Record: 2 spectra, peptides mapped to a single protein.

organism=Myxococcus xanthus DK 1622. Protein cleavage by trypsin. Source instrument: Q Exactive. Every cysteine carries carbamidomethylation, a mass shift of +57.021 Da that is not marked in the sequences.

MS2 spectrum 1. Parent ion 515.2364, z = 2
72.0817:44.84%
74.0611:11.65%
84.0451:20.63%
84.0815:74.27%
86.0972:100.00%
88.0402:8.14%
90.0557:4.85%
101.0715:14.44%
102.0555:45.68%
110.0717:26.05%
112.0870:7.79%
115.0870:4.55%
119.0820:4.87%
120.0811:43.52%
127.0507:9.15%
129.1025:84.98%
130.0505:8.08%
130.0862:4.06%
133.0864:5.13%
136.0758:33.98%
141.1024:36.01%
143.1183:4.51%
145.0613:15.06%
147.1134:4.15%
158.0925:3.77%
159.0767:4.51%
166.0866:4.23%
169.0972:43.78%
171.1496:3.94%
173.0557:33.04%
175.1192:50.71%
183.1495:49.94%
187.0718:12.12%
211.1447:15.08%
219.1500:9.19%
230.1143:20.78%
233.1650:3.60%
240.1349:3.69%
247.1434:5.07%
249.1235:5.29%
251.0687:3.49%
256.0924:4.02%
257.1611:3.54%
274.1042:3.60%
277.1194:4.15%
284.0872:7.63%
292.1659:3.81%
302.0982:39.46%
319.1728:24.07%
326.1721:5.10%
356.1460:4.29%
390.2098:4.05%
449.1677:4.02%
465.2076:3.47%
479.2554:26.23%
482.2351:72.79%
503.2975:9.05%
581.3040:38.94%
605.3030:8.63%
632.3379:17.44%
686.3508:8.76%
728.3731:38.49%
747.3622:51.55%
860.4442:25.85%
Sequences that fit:
1. DGEFVYGSR (confidence 0.99)
Annotated peaks: 482.2351 is y4, 175.1192 is y1, 102.0555 is imm E, 72.0817 is imm V, 120.0811 is imm F, 302.0982 is b3, 581.3040 is y5, 728.3731 is y6, 136.0758 is imm Y, 173.0557 is b2, 319.1728 is y3, 84.0451 is imm E-H2O, 145.0613 is a2, 88.0402 is a1, 112.0870 is imm R-NH3, 284.0872 is b3-H2O, 449.1677 is b4, 158.0925 is y1-NH3, 274.1042 is a3, 465.2076 is y4-NH3

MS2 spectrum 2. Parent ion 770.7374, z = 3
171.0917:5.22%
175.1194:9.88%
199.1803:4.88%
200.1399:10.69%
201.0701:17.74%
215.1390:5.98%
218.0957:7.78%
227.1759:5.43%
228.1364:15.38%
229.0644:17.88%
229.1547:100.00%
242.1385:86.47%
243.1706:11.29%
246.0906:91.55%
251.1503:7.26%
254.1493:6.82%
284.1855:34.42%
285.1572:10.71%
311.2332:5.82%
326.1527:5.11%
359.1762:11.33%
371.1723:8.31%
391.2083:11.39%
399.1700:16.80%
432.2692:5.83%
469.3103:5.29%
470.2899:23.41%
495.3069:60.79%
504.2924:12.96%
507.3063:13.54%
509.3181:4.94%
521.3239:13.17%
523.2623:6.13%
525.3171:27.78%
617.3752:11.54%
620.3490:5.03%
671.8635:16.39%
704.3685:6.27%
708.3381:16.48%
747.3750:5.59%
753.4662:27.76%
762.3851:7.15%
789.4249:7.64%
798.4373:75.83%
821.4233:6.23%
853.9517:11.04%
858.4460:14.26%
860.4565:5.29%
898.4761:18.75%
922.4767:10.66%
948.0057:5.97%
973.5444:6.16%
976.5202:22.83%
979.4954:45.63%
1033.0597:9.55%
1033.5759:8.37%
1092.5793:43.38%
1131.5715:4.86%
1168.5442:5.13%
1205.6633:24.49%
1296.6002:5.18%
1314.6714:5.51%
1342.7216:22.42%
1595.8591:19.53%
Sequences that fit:
1. MNLGVAEPGVHLLGTLGQYGQR (confidence 0.99)
Annotated peaks: 246.0906 is b2, 798.4373 is y15 2+, 979.4954 is y9, 1092.5793 is y10, 1205.6633 is y11, 976.5202 is y19 2+, 1342.7216 is y12, 1595.8591 is y15, 898.4761 is y17 2+, 229.0644 is b2-NH3, 399.1700 is b4-NH3, 708.3381 is y6, 671.8635 is y12 2+, 228.1364 is NL internal, 504.2924 is PGVHL internal, 617.3752 is PGVHLL internal, 391.2083 is PGVH internal, 359.1762 is b3, 853.9517 is y16-H2O 2+, 285.1572 is NLG internal, 200.1399 is NL-CO internal, 922.4767 is y8, 175.1194 is y1, 1033.0597 is y20 2+, 218.0957 is a2, 789.4249 is y15-H2O 2+, 251.1503 is HL internal, 254.1493 is PGV internal, 821.4233 is y7, 523.2623 is y4, 215.1390 is TL internal, 948.0057 is y18 2+, 227.1759 is LL internal, 199.1803 is LL-CO internal

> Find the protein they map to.
TonB-dependent receptor (MXAN_7331, Q1CVX9).

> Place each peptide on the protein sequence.
MNLGVAEPGVHLLGTLGQYGQR (274-295), DGEFVYGSR (764-772).

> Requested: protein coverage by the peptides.
They account for 31 of the protein's 803 residues (4%).